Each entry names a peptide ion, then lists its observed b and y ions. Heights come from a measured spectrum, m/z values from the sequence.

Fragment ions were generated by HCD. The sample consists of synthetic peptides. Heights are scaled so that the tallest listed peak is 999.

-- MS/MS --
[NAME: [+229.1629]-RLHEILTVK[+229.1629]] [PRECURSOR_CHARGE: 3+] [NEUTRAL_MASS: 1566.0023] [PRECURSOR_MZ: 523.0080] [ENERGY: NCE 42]
#,Peak m/z,Relative intensity,Annotation
1,193.639,70,b1++
2,250.181,10,b2++
3,318.711,320,b3++
4,376.276,679,y1+
5,383.232,999,b4++
6,386.271,110,b1+
7,439.774,340,b5++
8,475.344,400,y2+
9,496.316,170,b6++
10,499.355,40,b2+
11,546.840,80,b7++
12,576.392,549,y3+
13,596.374,20,b8++
14,636.414,60,b3+
15,689.476,280,y4+
16,765.457,140,b4+
17,802.560,70,y5+
18,878.541,40,b5+
19,931.603,30,y6+
20,991.625,20,b6+
21,1092.673,10,b7+

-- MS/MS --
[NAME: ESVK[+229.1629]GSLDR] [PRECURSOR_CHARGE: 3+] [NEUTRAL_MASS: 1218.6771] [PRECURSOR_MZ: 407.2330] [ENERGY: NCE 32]
#,Peak m/z,Relative intensity,Annotation
1,175.119,649,y1+
2,217.082,70,b2+
3,290.146,120,y2+
4,403.230,240,y3+
5,452.774,999,y6++
6,490.262,190,y4+
7,502.309,310,y7++
8,545.825,160,y8++
9,547.283,929,y5+
10,730.430,100,b5+

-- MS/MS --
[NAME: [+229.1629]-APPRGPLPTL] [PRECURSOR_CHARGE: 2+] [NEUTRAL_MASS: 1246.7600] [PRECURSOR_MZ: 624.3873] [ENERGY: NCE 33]
#,Peak m/z,Relative intensity,Annotation
1,233.150,60,y2+
2,301.207,999,b1+
3,330.202,599,y3+
4,354.721,70,b5++
5,398.260,40,b2+
6,403.248,10,b6++
7,443.286,10,y4+
8,459.790,160,b7++
9,474.287,140,y9++
10,508.316,90,b8++
11,540.339,20,y5+
12,558.840,170,b9++
13,597.361,40,y6+
14,651.414,60,b4+
15,753.462,10,y7+
16,850.515,40,y8+
17,918.572,90,b7+
18,947.567,849,y9+

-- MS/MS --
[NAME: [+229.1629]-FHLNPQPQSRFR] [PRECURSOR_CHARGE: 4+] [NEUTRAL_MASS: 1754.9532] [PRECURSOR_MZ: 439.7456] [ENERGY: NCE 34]
#,Peak m/z,Relative intensity,Annotation
1,175.119,70,y1+
2,257.652,260,b2++
3,314.194,70,b3++
4,322.187,30,y2+
5,339.186,90,y8+++
6,371.216,330,b4++
7,377.239,360,b1+
8,395.720,569,y6++
9,419.742,30,b5++
10,459.749,90,y7++
11,460.581,20,y11+++
12,483.772,10,b6++
13,508.275,999,y8++
14,514.298,779,b2+
15,565.297,290,y9++
16,621.839,50,y10++
17,627.382,30,b3+
18,741.424,50,b4+
19,790.432,100,y6+
20,791.428,40,b11++

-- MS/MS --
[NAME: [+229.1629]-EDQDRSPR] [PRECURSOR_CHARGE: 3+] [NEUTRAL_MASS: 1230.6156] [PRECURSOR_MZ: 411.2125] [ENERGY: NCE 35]
#,Peak m/z,Relative intensity,Annotation
1,175.119,150,y1+
2,258.156,490,y4++
3,272.172,190,y2+
4,315.670,50,y5++
5,359.204,340,y3+
6,379.699,999,y6++
7,437.212,250,y7++
8,474.240,749,b2+
9,480.733,140,b6++
10,602.298,70,b3+
11,717.325,200,b4+

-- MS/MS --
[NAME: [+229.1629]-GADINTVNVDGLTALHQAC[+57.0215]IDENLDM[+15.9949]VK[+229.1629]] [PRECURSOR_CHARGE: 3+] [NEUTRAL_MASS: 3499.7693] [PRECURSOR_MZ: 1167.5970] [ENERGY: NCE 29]
#,Peak m/z,Relative intensity,Annotation
1,358.229,105,b2+
2,376.276,683,y1+
3,473.256,736,b3+
4,475.344,158,y2+
5,586.340,210,b4+
6,622.380,421,y3+
7,700.383,263,b5+
8,737.406,210,y4+
9,801.430,263,b6+
10,850.491,105,y5+
11,900.499,683,b7+
12,909.440,526,y13++
13,910.989,631,b16++
14,964.534,210,y6+
15,965.982,158,y14++
16,975.018,894,b17++
17,1001.500,210,y15++
18,1010.537,683,b18++
19,1014.542,315,b8+
20,1052.024,105,y16++
21,1090.552,368,b19++
22,1093.576,368,y7+
23,1113.610,315,b9+
24,1137.077,368,y18++
25,1204.608,421,b21++
26,1208.603,368,y8+
27,1228.637,999,b10+
28,1269.129,210,b22++
29,1285.659,263,b11+
30,1301.146,53,y21++
31,1321.687,158,y9+
32,1326.150,158,b23++
33,1350.680,53,y22++
34,1382.692,53,b24++
35,1398.743,263,b12+
36,1481.718,421,y10+
37,1499.790,158,b13+
38,1552.755,526,y11+
39,1563.258,53,b27++
40,1570.827,263,b14+
41,1680.813,263,y12+
42,1683.911,421,b15+
43,1930.956,53,y14+

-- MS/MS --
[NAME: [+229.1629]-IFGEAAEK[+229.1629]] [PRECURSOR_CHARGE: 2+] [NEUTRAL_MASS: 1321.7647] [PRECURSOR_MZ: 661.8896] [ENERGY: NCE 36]
#,Peak m/z,Relative intensity,Annotation
1,343.254,999,b1+
2,376.276,569,y1+
3,490.323,330,b2+
4,505.318,300,y2+
5,547.344,130,b3+
6,576.355,330,y3+
7,647.393,450,y4+
8,676.387,430,b4+
9,747.424,300,b5+
10,776.435,110,y5+
11,818.461,230,b6+
12,833.457,460,y6+
13,947.504,240,b7+
14,980.525,899,y7+

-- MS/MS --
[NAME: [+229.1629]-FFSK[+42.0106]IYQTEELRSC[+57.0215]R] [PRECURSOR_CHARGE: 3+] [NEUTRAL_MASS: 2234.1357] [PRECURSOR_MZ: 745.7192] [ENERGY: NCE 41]
#,Peak m/z,Relative intensity,Annotation
1,175.119,480,y1+
2,289.645,40,y4++
3,335.150,90,y2+
4,346.187,240,y5++
5,377.239,500,b1+
6,391.226,30,b4++
7,410.708,90,y6++
8,422.182,330,y3+
9,524.307,370,b2+
10,593.329,110,b7++
11,611.339,410,b3+
12,671.314,110,y10++
13,691.367,50,y5+
14,727.856,50,y11++
15,781.445,999,b4+
16,856.425,70,y13++
17,894.529,310,b5+
18,929.959,60,y14++
19,1031.019,70,b14++
20,1057.592,80,b6+

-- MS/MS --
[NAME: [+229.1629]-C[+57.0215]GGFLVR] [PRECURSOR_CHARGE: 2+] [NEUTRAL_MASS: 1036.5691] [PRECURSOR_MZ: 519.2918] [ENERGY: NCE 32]
#,Peak m/z,Relative intensity,Annotation
1,175.119,999,y1+
2,274.187,30,y2+
3,387.271,30,y3+
4,390.201,130,b1+
5,447.222,30,b2+
6,504.244,120,b3+
7,591.361,20,y5+
8,648.383,250,y6+
9,651.312,719,b4+
10,764.396,989,b5+
11,863.465,470,b6+

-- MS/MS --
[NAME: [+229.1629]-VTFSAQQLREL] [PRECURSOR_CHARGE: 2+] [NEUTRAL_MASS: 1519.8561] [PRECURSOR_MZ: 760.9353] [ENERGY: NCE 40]
#,Peak m/z,Relative intensity,Annotation
1,132.102,100,y1+
2,261.145,50,y2+
3,329.239,20,b1+
4,417.246,270,y3+
5,430.286,999,b2+
6,530.330,190,y4+
7,577.355,699,b3+
8,630.867,120,b9++
9,658.388,120,y5+
10,664.387,809,b4+
11,695.388,50,b10++
12,735.424,619,b5+
13,786.447,110,y6+
14,857.484,110,y7+
15,863.482,470,b6+
16,944.516,190,y8+
17,991.541,190,b7+
18,1091.584,310,y9+
19,1104.625,70,b8+
20,1192.632,60,y10+

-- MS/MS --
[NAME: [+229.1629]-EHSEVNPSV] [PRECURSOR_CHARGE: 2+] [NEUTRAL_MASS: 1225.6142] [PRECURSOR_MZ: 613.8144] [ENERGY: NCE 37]
#,Peak m/z,Relative intensity,Annotation
1,118.086,10,y1+
2,205.118,240,y2+
3,302.171,999,y3+
4,356.677,949,b4++
5,359.213,170,b1+
6,406.211,420,b5++
7,416.214,60,y4+
8,463.232,709,b6++
9,496.272,350,b2+
10,511.759,120,b7++
11,583.304,200,b3+
12,712.346,709,b4+
13,811.415,400,b5+
14,925.458,779,b6+

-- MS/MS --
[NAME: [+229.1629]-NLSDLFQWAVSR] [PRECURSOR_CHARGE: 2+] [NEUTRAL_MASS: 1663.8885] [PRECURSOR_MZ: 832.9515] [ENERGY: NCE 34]
#,Peak m/z,Relative intensity,Annotation
1,175.119,285,y1+
2,344.213,571,b1+
3,457.297,285,b2+
4,544.329,143,b3+
5,659.356,999,b4+
6,772.440,428,b5+
7,893.463,143,y7+
8,919.509,285,b6+
9,1006.547,856,y8+
10,1047.567,571,b7+
11,1208.606,428,y10+
12,1304.684,143,b9+
13,1321.690,285,y11+